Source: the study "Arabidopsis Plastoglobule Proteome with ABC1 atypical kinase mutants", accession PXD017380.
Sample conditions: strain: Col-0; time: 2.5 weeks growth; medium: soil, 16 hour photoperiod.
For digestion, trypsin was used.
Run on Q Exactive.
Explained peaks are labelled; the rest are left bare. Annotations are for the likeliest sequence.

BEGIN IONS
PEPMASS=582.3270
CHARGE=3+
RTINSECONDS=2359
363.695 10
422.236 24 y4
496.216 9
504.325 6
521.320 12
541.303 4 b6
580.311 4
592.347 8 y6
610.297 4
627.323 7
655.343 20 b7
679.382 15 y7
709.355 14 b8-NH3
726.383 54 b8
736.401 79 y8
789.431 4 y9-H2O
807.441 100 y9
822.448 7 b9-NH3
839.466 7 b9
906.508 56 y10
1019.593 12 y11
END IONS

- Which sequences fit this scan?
  VIEAGANALVAGSAVFGAK 0.99

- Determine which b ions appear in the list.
  b6, b7, b8 and b9.

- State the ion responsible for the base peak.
  The ion y9 gives the peak at m/z 807.441; it corresponds to the last 9 residues (AGSAVFGAK), charge 1+.

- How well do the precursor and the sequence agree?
  Taking 582.3246 as the calculated m/z, the error equals +4.1 ppm.

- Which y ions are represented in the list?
  y4, y6, y7, y8, y9, y10 and y11.